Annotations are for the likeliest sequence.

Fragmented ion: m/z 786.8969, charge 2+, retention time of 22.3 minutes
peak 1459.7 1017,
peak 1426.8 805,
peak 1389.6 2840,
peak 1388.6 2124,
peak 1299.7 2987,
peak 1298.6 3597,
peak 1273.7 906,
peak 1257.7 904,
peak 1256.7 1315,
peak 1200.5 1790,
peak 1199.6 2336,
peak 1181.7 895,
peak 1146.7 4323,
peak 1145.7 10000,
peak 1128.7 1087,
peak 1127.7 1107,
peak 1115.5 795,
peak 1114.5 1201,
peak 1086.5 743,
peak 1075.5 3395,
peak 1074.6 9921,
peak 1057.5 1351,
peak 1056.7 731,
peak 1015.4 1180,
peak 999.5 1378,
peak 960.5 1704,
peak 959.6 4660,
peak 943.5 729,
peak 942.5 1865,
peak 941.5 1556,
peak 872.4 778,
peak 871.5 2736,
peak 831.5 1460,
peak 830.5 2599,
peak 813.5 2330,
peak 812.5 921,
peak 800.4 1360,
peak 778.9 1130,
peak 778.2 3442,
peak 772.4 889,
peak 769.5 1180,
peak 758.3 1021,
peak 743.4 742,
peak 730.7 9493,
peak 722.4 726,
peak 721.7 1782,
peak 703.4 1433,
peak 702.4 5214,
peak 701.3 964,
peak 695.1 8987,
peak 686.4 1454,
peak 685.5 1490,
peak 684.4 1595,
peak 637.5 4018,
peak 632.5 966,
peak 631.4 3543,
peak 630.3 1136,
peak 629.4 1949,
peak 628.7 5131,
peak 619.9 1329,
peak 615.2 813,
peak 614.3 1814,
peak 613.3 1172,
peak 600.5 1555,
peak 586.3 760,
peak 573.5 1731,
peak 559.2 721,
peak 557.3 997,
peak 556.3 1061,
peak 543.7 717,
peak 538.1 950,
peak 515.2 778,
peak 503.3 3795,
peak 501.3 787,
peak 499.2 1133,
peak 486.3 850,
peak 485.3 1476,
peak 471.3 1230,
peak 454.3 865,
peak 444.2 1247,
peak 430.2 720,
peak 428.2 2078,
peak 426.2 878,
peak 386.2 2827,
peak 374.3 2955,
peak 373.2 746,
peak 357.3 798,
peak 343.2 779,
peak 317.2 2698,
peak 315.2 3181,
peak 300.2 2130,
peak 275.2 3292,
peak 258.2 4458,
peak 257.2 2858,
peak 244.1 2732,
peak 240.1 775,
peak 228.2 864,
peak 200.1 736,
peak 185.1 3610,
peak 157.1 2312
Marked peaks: y2 +QK = 275.2 | y3 +V = 374.3 | y4 +E = 503.3 | y5 +K = 631.4 | y6 +A = 702.4 | y7 +Q = 830.5 | y8 +E = 959.6 | y9 +D = 1074.6 | y9(2+) = 538.1 | y10 +A = 1145.7 | y10(2+) = 573.5 | y11 +Q = 1273.7 | y11(2+) = 637.5 | y12 +D = 1388.6 | y12(2+) = 695.1 | y13 +A = 1459.7 | y13(2+) = 730.7 | b2 +IA = 185.1 | b3 +D = 300.2 | b4 +Q = 428.2 | b5 +A = 499.2 | b6 +D = 614.3 | b7 +E = 743.4 | b8 +Q = 871.5 | b11 +AKE = 1199.6 | b11(2+) = 600.5 | b12 +V = 1298.6 | b13 +Q = 1426.8 | y2-18 = 257.2 | y2-17 = 258.2 | y3-17 = 357.3 | y4-18 = 485.3 | y6-18 = 684.4 | y7-18 = 812.5 | y7-17 = 813.5 | y8-18 = 941.5 | y9-18 = 1056.7 | y9-17 = 1057.5 | y11-17 = 1256.7 | a2 = 157.1 | a5 = 471.3 | a6 = 586.3 | b9 or y8-17 = 942.5 | parent-18(2+) = 778.2 | b6+i = 615.2 | y5+i = 632.5 | y6+i = 703.4 | y7+i = 831.5 | b8+i = 872.4 | y8+i = 960.5 | y9+i = 1075.5 | y10+i = 1146.7 | b11+i = 1200.5 | y11-17+i = 1257.7 | b12+i = 1299.7
Leading candidate: IADQADEQAKEVQK
Reliability: 99%
PTMs: none
Chemical formula: C65H109N19O26
Error: +0.1 ppm
Bonds covered: 13 of 13
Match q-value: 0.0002
Precursor neutral mass: 1571.779 Da

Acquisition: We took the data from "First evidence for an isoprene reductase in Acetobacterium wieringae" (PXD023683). Enzyme: trypsin. The peptide ions were fragmented by HCD; the mass spectrometer was Orbitrap Fusion Lumos. Fragment masses are of low resolution, good to about 0.5 m/z.